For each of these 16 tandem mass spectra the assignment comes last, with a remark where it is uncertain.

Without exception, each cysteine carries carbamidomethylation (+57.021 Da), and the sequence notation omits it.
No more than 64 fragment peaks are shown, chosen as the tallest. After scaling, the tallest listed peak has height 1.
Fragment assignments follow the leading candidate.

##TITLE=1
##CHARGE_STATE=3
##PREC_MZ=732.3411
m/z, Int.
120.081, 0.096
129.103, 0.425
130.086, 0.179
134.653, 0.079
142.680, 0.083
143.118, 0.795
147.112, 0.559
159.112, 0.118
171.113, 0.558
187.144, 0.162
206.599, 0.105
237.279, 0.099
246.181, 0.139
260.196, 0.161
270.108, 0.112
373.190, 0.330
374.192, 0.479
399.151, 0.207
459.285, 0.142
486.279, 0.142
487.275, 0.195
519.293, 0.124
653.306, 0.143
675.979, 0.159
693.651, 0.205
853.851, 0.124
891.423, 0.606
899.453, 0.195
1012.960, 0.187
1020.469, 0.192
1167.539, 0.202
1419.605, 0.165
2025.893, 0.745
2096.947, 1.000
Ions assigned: 147.112 y1 +K | 260.196 y2 +I | 519.293 y4 +QM | 1020.469 y8 | 1167.539 y9 +F | 1012.960 y17^2 | 171.113 b2 +VA | 891.423 b9 | 1419.605 b13 | 129.103 y1-18 | 130.086 y1-17 | 143.118 a2 | 373.190 int(QMI) | 120.081 immonium F
Possible sequences:
#1 VAGTGDKFN[+0.9840]HFEDQEQMIK	more likely than not

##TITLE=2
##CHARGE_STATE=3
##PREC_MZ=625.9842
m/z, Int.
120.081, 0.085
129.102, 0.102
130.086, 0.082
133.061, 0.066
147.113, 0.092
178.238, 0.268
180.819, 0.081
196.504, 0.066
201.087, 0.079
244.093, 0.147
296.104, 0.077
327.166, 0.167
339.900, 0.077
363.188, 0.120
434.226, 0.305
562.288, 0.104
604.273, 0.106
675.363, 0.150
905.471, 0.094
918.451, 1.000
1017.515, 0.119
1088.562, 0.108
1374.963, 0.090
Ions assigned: 147.113 y1 +K | 363.188 y3 +SE | 434.226 y4 +A | 562.288 y5 +Q | 675.363 y6 +L | 918.451 y8 +DQ | 1017.515 y9 +V | 1088.562 y10 +A | 129.102 y1-18 | 130.086 y1-17 | 327.166 b4-18 | 201.087 int(AE) | 244.093 int(DQ)
Possible sequences:
#1 AATTIAEEAVDQLQASEK picked at isotope +1	highly likely
Explained intensity: 72%

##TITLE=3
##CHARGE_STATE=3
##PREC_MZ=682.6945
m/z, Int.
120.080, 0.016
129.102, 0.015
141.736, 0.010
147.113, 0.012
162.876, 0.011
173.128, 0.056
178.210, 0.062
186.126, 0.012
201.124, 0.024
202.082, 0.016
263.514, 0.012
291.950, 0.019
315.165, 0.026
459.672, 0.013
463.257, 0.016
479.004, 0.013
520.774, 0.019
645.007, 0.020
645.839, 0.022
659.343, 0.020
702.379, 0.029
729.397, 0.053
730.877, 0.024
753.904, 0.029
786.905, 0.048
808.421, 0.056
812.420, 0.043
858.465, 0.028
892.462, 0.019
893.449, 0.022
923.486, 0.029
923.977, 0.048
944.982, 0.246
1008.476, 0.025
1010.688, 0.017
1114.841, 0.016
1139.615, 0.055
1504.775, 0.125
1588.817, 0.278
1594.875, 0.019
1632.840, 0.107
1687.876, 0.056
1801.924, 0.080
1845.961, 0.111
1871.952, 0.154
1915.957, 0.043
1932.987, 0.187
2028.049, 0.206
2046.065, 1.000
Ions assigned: 729.397 y6 | 645.839 y11^2 | 702.379 y12^2 +I | 1504.775 y13 +T | 1632.840 y14 +Q | 1845.961 y16 +NV | 923.486 y16^2 | 1932.987 y17 +S | 201.124 b2 +IS | 315.165 b3 +N | 1871.952 b17 | 808.421 y14-17^2 | 1915.957 y17-17 | 173.128 a2 | 2046.065 precursor
Possible sequences:
#1 ISNVQTIIPALELANQQR, carrying a calcium ion in place of two protons (+37.947 Da) at an undetermined site	highly likely

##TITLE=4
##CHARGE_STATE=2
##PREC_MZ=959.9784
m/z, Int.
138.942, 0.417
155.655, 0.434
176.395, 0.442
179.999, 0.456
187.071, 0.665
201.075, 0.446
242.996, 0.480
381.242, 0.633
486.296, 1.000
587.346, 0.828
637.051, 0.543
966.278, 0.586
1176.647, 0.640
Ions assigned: 486.296 y4 | 587.346 y5 +T | 187.071 b2 +AD
Possible sequences:
#1 ADADDLAALM[+15.9949]SQLTPIEK picked at isotope +1	about even

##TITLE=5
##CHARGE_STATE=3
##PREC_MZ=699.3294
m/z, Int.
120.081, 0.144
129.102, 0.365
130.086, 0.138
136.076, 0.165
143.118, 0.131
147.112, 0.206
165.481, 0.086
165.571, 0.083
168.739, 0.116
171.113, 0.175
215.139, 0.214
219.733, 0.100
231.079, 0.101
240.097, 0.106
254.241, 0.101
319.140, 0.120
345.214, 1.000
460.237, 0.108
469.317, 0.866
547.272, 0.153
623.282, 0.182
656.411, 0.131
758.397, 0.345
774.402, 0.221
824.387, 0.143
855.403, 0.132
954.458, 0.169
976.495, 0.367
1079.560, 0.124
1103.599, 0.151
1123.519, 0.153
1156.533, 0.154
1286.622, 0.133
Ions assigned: 147.112 y1 +K | 345.214 y3 +PT | 460.237 y4 +D | 547.272 y5 +S | 774.402 y7 +QV | 976.495 y9 +TT | 1123.519 y10 +M[+15.9949] | 623.282 b5 | 129.102 y1-18 | 130.086 y1-17 | 954.458 b8-18 | 1156.533 b10-64 | 120.081 immonium F | 136.076 immonium Y
Possible sequences:
#1 KEMAYFTTM[+15.9949]TTQVSDPTK picked at isotope +1	highly likely
Explained intensity: 51%
Protein's organism: Trichoplusia ni

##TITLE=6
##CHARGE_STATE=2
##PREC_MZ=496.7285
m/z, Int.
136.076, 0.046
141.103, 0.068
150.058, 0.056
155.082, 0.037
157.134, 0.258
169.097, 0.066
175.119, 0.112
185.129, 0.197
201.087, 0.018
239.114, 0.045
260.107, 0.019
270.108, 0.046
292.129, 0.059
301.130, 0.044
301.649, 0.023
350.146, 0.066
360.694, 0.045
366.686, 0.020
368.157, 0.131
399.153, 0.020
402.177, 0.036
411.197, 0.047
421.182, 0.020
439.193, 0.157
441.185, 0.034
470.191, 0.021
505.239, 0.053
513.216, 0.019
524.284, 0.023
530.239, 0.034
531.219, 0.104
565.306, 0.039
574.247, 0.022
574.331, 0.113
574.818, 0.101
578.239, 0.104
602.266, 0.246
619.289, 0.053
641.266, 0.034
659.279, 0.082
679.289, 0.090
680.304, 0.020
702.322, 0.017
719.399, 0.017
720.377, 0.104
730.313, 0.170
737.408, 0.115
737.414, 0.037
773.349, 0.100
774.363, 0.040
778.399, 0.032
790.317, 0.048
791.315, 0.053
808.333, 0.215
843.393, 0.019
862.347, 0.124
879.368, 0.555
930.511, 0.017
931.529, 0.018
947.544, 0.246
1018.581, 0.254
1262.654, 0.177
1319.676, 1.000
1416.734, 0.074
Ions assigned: 150.058 y1 +M | 441.185 y3 +YQ | 578.239 y4 +H | 679.289 y5 +T | 808.333 y6 +E | 879.368 y7 +A | 185.129 b2 +IA | 843.393 b7 | 260.107 y2-18 | 790.317 y6-18 | 791.315 y6-17 | 862.347 y7-17 | 157.134 a2 | 350.146 int(ETH-18) | 368.157 int(ETH) | 402.177 int(THY) | 439.193 int(AETH) | 530.239 int(THYQ) | 531.219 int(ETHY) | 136.076 immonium Y
Possible sequences:
#1 IAETHYQM	almost certain
Explained intensity: 37%
Protein's organism: Trichoplusia ni
Cleavage: one end was not made by the enzyme

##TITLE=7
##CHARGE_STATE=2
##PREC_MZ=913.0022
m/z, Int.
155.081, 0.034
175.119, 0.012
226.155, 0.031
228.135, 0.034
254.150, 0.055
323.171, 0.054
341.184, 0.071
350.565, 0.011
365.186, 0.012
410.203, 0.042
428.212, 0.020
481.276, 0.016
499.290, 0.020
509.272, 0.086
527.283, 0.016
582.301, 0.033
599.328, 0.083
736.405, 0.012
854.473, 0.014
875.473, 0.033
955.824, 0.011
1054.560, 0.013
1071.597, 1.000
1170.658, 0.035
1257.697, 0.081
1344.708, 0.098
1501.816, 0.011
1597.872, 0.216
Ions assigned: 175.119 y1 +R | 599.328 y6 | 875.473 y8 +YL | 1071.597 y10 +PV | 1170.658 y11 +V | 1257.697 y12 +S | 1597.872 y16 | 228.135 b2 +VQ | 481.276 b5 +PGV | 582.301 y6-17 | 1054.560 y10-17 | 854.473 y17-18^2 | 365.186 b4-17 | 736.405 b8-18 | 155.081 int(PG) | 254.150 int(PGV) | 341.184 int(PGVS) | 428.212 int(PGVSS) | 527.283 int(PGVSSV)
Possible sequences:
#1 VQPGVSSVPVYLPGAAQR	highly likely
Explained intensity: 83%
Cleavage: one end was not made by the enzyme

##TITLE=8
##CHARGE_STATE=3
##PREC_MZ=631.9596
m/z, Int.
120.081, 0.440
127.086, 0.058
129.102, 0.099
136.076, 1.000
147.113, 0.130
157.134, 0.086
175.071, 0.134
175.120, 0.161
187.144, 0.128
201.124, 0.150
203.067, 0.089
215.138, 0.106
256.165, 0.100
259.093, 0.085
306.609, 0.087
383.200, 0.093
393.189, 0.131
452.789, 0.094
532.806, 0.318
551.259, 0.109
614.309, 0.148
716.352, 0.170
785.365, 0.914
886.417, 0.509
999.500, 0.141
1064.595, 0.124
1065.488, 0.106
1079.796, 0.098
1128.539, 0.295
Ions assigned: 175.120 y1 +R | 551.259 y4 +NFD | 785.365 y6 +PH | 393.189 y6^2 | 886.417 y7 +T | 999.500 y8 +L | 1128.539 y9 +E | 614.309 y10^2 +V | 203.067 b2 +DS | 175.071 a2 | 187.144 int(LT-28) | 215.138 int(LT) | 120.081 immonium F | 136.076 immonium Y
Possible sequences:
#1 DSYSDVVELTPHNFDR	almost certain
Explained intensity: 71%
Protein's organism: Trichoplusia ni
Cleavage: one end was not made by the enzyme

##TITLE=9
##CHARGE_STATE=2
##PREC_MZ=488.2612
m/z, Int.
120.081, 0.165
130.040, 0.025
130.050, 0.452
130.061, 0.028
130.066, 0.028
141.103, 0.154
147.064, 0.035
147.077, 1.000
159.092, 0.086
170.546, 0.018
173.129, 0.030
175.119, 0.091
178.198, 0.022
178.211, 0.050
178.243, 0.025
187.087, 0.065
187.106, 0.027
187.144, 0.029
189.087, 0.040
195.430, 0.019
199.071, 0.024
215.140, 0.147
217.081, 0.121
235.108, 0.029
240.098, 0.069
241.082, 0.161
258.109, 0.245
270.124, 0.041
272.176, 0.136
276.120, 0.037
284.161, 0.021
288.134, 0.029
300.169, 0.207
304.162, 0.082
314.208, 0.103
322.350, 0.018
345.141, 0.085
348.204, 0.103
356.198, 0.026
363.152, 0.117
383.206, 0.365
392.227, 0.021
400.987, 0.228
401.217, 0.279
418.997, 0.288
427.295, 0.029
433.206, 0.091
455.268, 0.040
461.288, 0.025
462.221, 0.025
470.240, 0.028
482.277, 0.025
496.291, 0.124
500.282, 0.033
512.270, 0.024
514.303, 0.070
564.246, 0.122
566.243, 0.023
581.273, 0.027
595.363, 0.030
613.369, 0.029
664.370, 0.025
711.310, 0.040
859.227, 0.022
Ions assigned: 147.077 y1 +Q | 276.120 y2 +E | 363.152 y3 +S | 462.221 y4 +V | 300.169 b2 +LW | 401.217 b3 +T | 514.303 b4 +L | 613.369 b5 +V | 130.050 y1-17 | 258.109 y2-18 | 345.141 y3-18 | 383.206 b3-18 | 496.291 b4-18 | 595.363 b5-18 | 272.176 a2 | 187.106 int(VS) | 187.144 int(TL-28) | 189.087 int(SE-28) | 199.071 int(SE-18) | 215.140 int(TL) | 217.081 int(SE) | 270.124 int(WT-18) | 288.134 int(WT) | 314.208 int(TLV) | 159.092 immonium W
Possible sequences:
#1 LWTLVSEQ	almost certain
Explained intensity: 62%
Cleavage: one end was not made by the enzyme

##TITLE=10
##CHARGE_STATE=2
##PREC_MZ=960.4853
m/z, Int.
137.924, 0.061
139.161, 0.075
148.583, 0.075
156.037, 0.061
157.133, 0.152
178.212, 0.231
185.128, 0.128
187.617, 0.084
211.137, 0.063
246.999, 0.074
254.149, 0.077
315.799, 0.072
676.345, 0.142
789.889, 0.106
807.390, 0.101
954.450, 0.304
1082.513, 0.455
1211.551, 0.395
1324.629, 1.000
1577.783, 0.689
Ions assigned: 676.345 y8 | 807.390 y9 +M | 954.450 y10 +F | 1082.513 y11 +Q | 1211.551 y12 +E | 1324.629 y13 +L | 1577.783 y16 +PGV | 185.128 b2 +AL | 157.133 a2 | 254.149 int(PGV)
Possible sequences:
#1 ALASPGVLEQFMGGGAATSR	highly likely
Explained intensity: 79%
Protein's organism: Trichoplusia ni
Cleavage: one end was not made by the enzyme

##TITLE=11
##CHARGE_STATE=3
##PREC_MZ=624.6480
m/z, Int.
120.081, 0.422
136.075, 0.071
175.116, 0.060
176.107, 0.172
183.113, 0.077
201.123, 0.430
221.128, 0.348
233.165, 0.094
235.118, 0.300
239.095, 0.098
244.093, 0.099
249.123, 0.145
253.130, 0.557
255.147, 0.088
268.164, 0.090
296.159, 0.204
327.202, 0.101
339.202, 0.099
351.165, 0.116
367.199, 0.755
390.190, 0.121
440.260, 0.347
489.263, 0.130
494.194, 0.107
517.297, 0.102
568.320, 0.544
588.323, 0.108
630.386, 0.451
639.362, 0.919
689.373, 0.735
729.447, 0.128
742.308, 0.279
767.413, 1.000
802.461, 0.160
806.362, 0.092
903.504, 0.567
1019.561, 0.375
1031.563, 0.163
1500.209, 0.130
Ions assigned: 253.130 y2 +PH | 390.190 y3 +H | 489.263 y4 +V | 588.323 y5 +V | 689.373 y6 +T | 802.461 y7 +L | 903.504 y8 +T | 1031.563 y9 +Q | 249.123 b2 +FT | 742.308 b6 | 235.118 y2-18 | 221.128 a2 | 120.081 immonium F | 136.075 immonium Y
Possible sequences:
#1 FTSNEYVQTLTVVHPH	almost certain
Explained intensity: 38%
Cleavage: one end was not made by the enzyme

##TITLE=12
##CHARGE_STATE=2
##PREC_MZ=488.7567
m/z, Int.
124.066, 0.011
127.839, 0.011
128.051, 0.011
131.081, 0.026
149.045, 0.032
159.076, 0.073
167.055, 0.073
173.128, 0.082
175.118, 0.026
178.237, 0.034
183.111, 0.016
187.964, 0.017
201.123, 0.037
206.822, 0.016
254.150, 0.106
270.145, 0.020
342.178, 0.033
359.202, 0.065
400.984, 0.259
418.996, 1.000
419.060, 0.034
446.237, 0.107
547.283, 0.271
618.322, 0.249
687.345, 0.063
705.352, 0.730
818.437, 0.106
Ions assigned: 175.118 y1 +R | 359.202 y3 +PS | 446.237 y4 +S | 547.283 y5 +T | 618.322 y6 +A | 705.352 y7 +S | 818.437 y8 +L | 159.076 b2 +AS | 342.178 y3-17 | 687.345 y7-18 | 254.150 b3-18 | 131.081 a2 | 173.128 int(SL-28) | 183.111 int(SL-18) | 201.123 int(SL)
Possible sequences:
#1 ASLSATSPSR	almost certain
Explained intensity: 57%
Protein's organism: Trichoplusia ni
Cleavage: one end was not made by the enzyme

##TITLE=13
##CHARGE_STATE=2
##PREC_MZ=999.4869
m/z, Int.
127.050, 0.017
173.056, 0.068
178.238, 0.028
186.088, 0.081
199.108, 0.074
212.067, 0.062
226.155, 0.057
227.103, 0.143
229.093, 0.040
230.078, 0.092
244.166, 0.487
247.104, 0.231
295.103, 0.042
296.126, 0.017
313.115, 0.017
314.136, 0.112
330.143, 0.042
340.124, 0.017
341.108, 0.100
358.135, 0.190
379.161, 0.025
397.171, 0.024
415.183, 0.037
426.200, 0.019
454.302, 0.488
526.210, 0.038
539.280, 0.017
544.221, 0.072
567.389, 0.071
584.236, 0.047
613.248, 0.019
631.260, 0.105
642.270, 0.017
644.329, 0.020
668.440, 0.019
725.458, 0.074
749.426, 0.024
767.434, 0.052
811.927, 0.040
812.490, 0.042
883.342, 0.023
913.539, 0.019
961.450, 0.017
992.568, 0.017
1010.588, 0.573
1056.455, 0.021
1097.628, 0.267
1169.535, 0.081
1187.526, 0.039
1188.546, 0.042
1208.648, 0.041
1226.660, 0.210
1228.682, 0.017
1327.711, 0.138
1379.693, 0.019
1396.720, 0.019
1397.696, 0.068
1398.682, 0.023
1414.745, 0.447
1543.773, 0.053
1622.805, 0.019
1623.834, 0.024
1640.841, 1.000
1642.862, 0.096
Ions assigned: 244.166 y2 +PK | 454.302 y4 +PL | 567.389 y5 +L | 668.440 y6 +T | 725.458 y7 +G | 812.490 y8 +S | 913.539 y9 +T | 1010.588 y10 +P | 1097.628 y11 +S | 1226.660 y12 +E | 1327.711 y13 +T | 1414.745 y14 +S | 1543.773 y15 +E | 1640.841 y16 +P | 173.056 b2 +N[+0.9840]G | 230.078 b3 +G | 358.135 b4 +Q | 584.236 b6 +PE | 226.155 y2-18 | 992.568 y10-18 | 1208.648 y12-18 | 1396.720 y14-18 | 1623.834 y16-17 | 811.927 y16-18^2 | 212.067 b3-18 | 340.124 b4-18 | 341.108 b4-17 | 883.342 b9-18 | 330.143 a4 | 186.088 int(GQ) | 199.108 int(PT) | 227.103 int(PE) | 296.126 int(PES-18) | 314.136 int(PES) | 415.183 int(PEST) | 631.260 int(PESTES)
Possible sequences:
#1 N[+0.9840]GGQPESTESPTSGTLPLPK	highly likely
Explained intensity: 82%

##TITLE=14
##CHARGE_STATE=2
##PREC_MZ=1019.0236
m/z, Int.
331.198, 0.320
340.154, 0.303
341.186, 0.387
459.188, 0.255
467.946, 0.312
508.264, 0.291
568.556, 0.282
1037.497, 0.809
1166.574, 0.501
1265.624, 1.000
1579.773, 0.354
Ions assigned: 1037.497 y9 | 1166.574 y10 +E | 1265.624 y11 +V | 1579.773 y14 +NTV | 341.186 b4-18
Possible sequences:
#1 GTSIVNTVVEN[+0.9840]GEEYVVVK	about even

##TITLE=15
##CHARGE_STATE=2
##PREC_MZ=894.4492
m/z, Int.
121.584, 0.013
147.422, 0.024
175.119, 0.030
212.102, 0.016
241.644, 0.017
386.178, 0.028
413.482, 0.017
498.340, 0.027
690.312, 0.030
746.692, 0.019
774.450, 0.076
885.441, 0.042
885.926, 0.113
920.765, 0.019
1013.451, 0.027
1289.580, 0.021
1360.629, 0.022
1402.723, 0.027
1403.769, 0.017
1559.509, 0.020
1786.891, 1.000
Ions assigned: 175.119 y1 +R | 498.340 y4 +PII | 774.450 y6 +FE | 386.178 b3 +RND | 1013.451 b8 | 885.441 precursor-17^2 | 1786.891 precursor
Possible sequences:
#1 RNDVEFHDFEPIIR picked at isotope +1	highly likely
Explained intensity: 77%

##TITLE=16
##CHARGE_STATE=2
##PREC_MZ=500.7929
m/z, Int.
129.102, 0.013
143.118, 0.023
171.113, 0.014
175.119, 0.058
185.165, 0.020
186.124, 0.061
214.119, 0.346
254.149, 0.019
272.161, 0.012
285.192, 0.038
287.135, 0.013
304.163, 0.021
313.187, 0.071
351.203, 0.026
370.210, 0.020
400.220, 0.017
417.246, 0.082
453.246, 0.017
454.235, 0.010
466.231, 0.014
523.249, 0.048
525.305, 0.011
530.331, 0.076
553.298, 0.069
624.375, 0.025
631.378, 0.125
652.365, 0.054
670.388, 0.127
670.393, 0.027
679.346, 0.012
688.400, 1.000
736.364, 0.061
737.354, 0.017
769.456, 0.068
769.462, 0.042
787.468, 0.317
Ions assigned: 175.119 y1 +R | 304.163 y2 +E | 417.246 y3 +I | 530.331 y4 +I | 631.378 y5 +T | 688.400 y6 +G | 787.468 y7 +V | 214.119 b2 +[+43.0058]-GL | 313.187 b3 +V | 370.210 b4 +G | 287.135 y2-17 | 400.220 y3-17 | 670.388 y6-18 | 769.456 y7-18 | 453.246 b5-18 | 186.124 a2 | 285.192 a3 | 254.149 int(GTI-18) | 272.161 int(GTI)
Possible sequences:
#1 [+43.0058]-GLVGTIIER	highly likely
Explained intensity: 84%

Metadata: The study's record names Spodoptera frugiperda and Trichoplusia ni. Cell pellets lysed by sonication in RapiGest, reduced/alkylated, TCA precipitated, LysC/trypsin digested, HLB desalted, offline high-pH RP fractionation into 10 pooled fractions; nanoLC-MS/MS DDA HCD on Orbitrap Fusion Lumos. Cleavage enzyme: trypsin. Processing: isotope clusters collapsed and converted to charge 1; other peaks left as measured.